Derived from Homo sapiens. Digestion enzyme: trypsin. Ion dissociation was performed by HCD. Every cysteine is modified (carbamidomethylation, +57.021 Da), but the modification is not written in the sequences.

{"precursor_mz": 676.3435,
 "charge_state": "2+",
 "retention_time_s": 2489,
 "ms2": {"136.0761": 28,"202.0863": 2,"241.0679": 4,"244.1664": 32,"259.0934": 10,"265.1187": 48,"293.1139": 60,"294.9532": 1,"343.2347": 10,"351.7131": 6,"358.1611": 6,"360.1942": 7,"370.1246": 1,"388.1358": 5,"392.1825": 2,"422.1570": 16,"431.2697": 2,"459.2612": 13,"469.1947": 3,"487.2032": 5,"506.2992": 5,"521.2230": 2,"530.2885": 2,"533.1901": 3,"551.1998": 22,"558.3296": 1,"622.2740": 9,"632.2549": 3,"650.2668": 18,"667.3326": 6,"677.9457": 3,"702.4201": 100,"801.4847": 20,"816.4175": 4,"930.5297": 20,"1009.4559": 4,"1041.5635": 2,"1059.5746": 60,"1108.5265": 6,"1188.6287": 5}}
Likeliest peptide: YQ[+0.9840]EEVPVYVPK
Conf.: confident, 99%
Mods: deamidation on Q2
Calculated monoisotopic mass: 1350.6707 Da
Explained intensity: 96%
Backbone bonds with an ion: 8 of 10
Observed mass: 1350.672 Da
Residues the ladder does not order: P6-V7, P10-K11
Peak annotations:
244.1664	y2
343.2347	y3
506.2992	y4
702.4201	y6
351.7131	y6^2
801.4847	y7
930.5297	y8
1059.5746	y9
530.2885	y9^2
1188.6287	y10
293.1139	b2
422.1570	b3
551.1998	b4
650.2668	b5
1009.4559	b8
1108.5265	b9
1041.5635	y9-H2O
533.1901	b4-H2O
632.2549	b5-H2O
265.1187	a2
622.2740	a5
667.3326	prec-H2O^2
259.0934	int Q[+0.9840]E
358.1611	int EEV
360.1942	int PVY
370.1246	int Q[+0.9840]EE-H2O
388.1358	int Q[+0.9840]EE
459.2612	int VPVY
487.2032	int Q[+0.9840]EEV
136.0761	Imm-Y